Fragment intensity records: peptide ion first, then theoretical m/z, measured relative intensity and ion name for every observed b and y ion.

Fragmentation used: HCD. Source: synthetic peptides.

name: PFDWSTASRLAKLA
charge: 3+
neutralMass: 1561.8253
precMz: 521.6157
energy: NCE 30
ions:
- [203.139, 54, "y2"]
- [245.128, 44, "b2"]
- [331.234, 14, "y3"]
- [360.155, 60, "b3"]
- [415.266, 4, "y8²⁺"]
- [465.790, 12, "y9²⁺"]
- [509.306, 28, "y10²⁺"]
- [524.746, 7, "b9²⁺"]
- [546.235, 8, "b4"]
- [581.288, 6, "b10²⁺"]
- [602.346, 47, "y11²⁺"]
- [616.807, 8, "b11²⁺"]
- [659.859, 100, "y12²⁺"]
- [680.854, 26, "b12²⁺"]
- [733.394, 76, "y13²⁺"]
- [758.488, 12, "y7"]
- [829.525, 14, "y8"]
- [930.573, 22, "y9"]
- [1017.605, 29, "y10"]

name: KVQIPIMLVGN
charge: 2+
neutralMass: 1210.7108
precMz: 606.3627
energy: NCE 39
ions:
- [133.061, 97, "y1"]
- [190.082, 70, "y2"]
- [228.171, 6, "b2"]
- [283.687, 9, "b5²⁺"]
- [289.151, 20, "y3"]
- [356.229, 16, "b3"]
- [402.235, 4, "y4"]
- [469.313, 46, "b4"]
- [566.366, 9, "b5"]
- [679.450, 64, "b6"]
- [810.491, 100, "b7"]
- [923.575, 32, "b8"]
- [1022.643, 3, "b9"]

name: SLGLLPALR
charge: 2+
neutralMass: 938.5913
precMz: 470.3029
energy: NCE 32
ions:
- [175.119, 7, "y1"]
- [201.123, 20, "b2"]
- [228.650, 2, "y4²⁺"]
- [258.145, 26, "b3"]
- [285.192, 1, "y5²⁺"]
- [359.240, 1, "y3"]
- [371.229, 7, "b4"]
- [456.293, 60, "y4"]
- [484.313, 1, "b5"]
- [569.377, 33, "y5"]
- [682.461, 8, "y6"]
- [739.482, 100, "y7"]

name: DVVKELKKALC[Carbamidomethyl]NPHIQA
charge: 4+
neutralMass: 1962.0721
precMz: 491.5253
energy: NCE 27
ions:
- [215.103, 24, "b2"]
- [218.114, 7, "y2"]
- [314.171, 10, "b3"]
- [331.198, 5, "y3"]
- [428.916, 5, "b11³⁺"]
- [464.931, 15, "y12³⁺"]
- [466.931, 10, "b12³⁺"]
- [470.795, 5, "b8²⁺"]
- [506.314, 2, "b9²⁺"]
- [544.968, 90, "b14³⁺"]
- [550.643, 10, "y14³⁺"]
- [562.856, 2, "b10²⁺"]
- [565.309, 17, "y5"]
- [571.309, 15, "b5"]
- [582.663, 68, "b15³⁺"]
- [583.666, 73, "y15³⁺"]
- [616.689, 10, "y16³⁺"]
- [625.349, 100, "b16³⁺"]
- [642.871, 10, "b11²⁺"]
- [679.352, 2, "y6"]
- [699.892, 7, "b12²⁺"]
- [748.419, 5, "b13²⁺"]
- [761.414, 2, "y13²⁺"]
- [816.948, 39, "b14²⁺"]
- [873.490, 7, "b15²⁺"]

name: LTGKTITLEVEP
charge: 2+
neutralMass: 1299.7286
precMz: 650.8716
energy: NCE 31
ions:
- [116.071, 100, "y1"]
- [215.139, 15, "b2"]
- [245.113, 4, "y2"]
- [479.284, 12, "b9²⁺"]
- [501.303, 5, "b5"]
- [614.387, 12, "b6"]
- [715.435, 11, "b7"]
- [828.519, 9, "b8"]
- [957.562, 41, "b9"]
- [1056.630, 12, "b10"]
- [1185.672, 17, "b11"]

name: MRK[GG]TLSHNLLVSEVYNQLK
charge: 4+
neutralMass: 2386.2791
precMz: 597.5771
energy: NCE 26
ions:
- [147.113, 9, "y1"]
- [260.197, 4, "y2"]
- [333.184, 7, "y5²⁺"]
- [382.719, 9, "y6²⁺"]
- [399.217, 3, "b9³⁺"]
- [436.912, 2, "b10³⁺"]
- [490.756, 4, "y8²⁺"]
- [498.945, 4, "b12³⁺"]
- [502.298, 24, "y4"]
- [540.290, 3, "y9²⁺"]
- [541.780, 10, "b8²⁺"]
- [598.322, 100, "b9²⁺"]
- [654.864, 69, "b10²⁺"]
- [665.362, 79, "y5"]
- [667.351, 5, "b16³⁺"]
- [704.398, 52, "b11²⁺"]
- [747.914, 16, "b12²⁺"]
- [764.430, 32, "y6"]
- [812.435, 53, "b13²⁺"]
- [861.970, 12, "b14²⁺"]
- [893.473, 11, "y7"]
- [980.505, 16, "y8"]
- [1064.552, 2, "b17²⁺"]

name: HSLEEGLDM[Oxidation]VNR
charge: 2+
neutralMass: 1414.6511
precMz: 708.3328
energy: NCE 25
ions:
- [175.119, 8, "y1"]
- [225.098, 100, "b2"]
- [289.162, 5, "y2"]
- [338.182, 21, "b3"]
- [388.230, 3, "y3"]
- [467.225, 29, "b4"]
- [535.266, 26, "y4"]
- [596.267, 29, "b5"]
- [639.803, 5, "y11²⁺"]
- [650.293, 16, "y5"]
- [653.289, 5, "b6"]
- [763.377, 5, "y6"]
- [766.373, 11, "b7"]
- [820.398, 39, "y7"]
- [881.400, 21, "b8"]
- [949.441, 32, "y8"]
- [1028.435, 3, "b9"]
- [1078.483, 37, "y9"]
- [1191.567, 63, "y10"]
- [1241.547, 3, "b11"]
- [1278.599, 47, "y11"]

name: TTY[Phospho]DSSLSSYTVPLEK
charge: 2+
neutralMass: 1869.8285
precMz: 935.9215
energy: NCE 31
ions:
- [147.113, 2, "y1"]
- [203.103, 7, "b2"]
- [276.155, 11, "y2"]
- [389.239, 3, "y3"]
- [446.132, 2, "b3"]
- [486.292, 100, "y4"]
- [561.159, 7, "b4"]
- [585.361, 8, "y5"]
- [686.408, 3, "y6"]
- [849.472, 4, "y7"]
- [936.504, 19, "y8"]
- [1023.536, 23, "y9"]
- [1136.620, 8, "y10"]
- [1310.684, 4, "y12"]

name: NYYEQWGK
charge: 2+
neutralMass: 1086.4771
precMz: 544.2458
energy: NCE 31
ions:
- [147.113, 6, "y1"]
- [204.134, 23, "y2"]
- [278.114, 17, "b2"]
- [390.214, 41, "y3"]
- [405.693, 1, "y6²⁺"]
- [441.177, 9, "b3"]
- [518.272, 17, "y4"]
- [647.315, 49, "y5"]
- [810.378, 100, "y6"]
- [973.441, 5, "y7"]

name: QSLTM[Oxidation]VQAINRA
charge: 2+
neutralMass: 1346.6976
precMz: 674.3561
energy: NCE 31
ions:
- [216.098, 24, "b2"]
- [329.182, 19, "b3"]
- [430.230, 7, "b4"]
- [473.283, 27, "y4"]
- [510.269, 10, "y9²⁺"]
- [544.320, 60, "y5"]
- [577.265, 4, "b5"]
- [672.379, 100, "y6"]
- [676.333, 4, "b6"]
- [771.447, 69, "y7"]
- [918.483, 35, "y8"]
- [1019.530, 44, "y9"]
- [1132.614, 16, "y10"]
- [1219.646, 8, "y11"]

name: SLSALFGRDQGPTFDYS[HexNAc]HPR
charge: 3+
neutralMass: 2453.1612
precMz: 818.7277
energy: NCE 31
ions:
- [175.119, 7, "y1"]
- [201.123, 43, "b2"]
- [272.172, 12, "y2"]
- [288.155, 10, "b3"]
- [359.193, 10, "b4"]
- [862.405, 25, "y5"]
- [918.419, 24, "y14²⁺"]
- [991.953, 52, "y15²⁺"]
- [1048.495, 35, "y16²⁺"]
- [1075.553, 12, "b10"]
- [1084.014, 22, "y17²⁺"]
- [1127.530, 100, "y18²⁺"]